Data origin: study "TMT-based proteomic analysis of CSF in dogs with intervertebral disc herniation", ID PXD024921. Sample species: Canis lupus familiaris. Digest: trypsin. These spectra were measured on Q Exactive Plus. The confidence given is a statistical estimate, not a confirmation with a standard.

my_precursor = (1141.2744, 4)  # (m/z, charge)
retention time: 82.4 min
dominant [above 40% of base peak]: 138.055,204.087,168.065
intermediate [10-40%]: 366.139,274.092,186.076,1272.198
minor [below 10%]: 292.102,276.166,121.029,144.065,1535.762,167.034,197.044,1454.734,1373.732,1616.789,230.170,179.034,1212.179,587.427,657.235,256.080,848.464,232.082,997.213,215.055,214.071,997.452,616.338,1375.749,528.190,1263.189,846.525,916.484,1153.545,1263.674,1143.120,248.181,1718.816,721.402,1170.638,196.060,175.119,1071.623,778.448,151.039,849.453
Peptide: [TMT6plex]-K[TMT6plex]VC[Carbamidomethyl]PQC[Carbamidomethyl]PLLAPLNDTR, glycosylated (about 2222 Da of glycan, composition uncertain)
Est. probability: 90%
Lower-ranked matches: n/a
Neutral mass: 4561.068 Da
Ion assignments: 138.055 HexNAc fragment; 144.065 HexNAc fragment; 168.065 HexNAc-2H2O; 175.119 y(1)+; 186.076 HexNAc-H2O; 204.087 HexNAc; 230.170 whole tag; 274.092 NeuAc-H2O; 276.166 y(2)+; 292.102 NeuAc; 366.139 HexHexNAc; 528.190 Hex2HexNAc; 587.427 b(1)+; 616.338 b(6)++; 657.235 HexHexNAcNeuAc; 721.402 b(8)++; 846.525 b(3)+; 848.464 Y1+++; 1170.638 Y0++; 1272.198 Y1++; 1373.732 Y2++